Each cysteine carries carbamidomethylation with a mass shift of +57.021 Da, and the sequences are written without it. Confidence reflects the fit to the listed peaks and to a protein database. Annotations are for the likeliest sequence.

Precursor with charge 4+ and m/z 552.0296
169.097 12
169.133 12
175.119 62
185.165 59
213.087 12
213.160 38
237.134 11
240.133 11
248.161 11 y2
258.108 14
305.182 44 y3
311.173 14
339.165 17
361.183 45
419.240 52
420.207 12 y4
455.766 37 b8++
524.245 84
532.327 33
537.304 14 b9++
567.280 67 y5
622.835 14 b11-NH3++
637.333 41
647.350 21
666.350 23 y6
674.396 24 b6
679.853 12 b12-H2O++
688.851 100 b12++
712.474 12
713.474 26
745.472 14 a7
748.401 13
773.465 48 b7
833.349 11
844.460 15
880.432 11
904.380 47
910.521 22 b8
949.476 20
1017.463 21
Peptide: RLGSLFVHYSTDYVFDGTK
P(correct): 0.99
PTMs: none
Chemical formula: C102H149N25O30
Monoisotopic mass: 2204.0902 Da
Mass error: -0.4 ppm
Share of listed intensity explained: 38%
Backbone bonds with an ion: 10 of 18
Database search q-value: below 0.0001
Protein's organism: Cupriavidus metallidurans
Order not shown by the fragments: R1-F6, S10-D12, T18-K19

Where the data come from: Organism of origin: Cupriavidus metallidurans CH34. Recorded for this sample: medium: Tris-buffered mineral salt medium with sodium gluconate. Proteins were subjected to digestion with trypsin. Fragmentation by HCD; spectra measured on Orbitrap Exploris 480.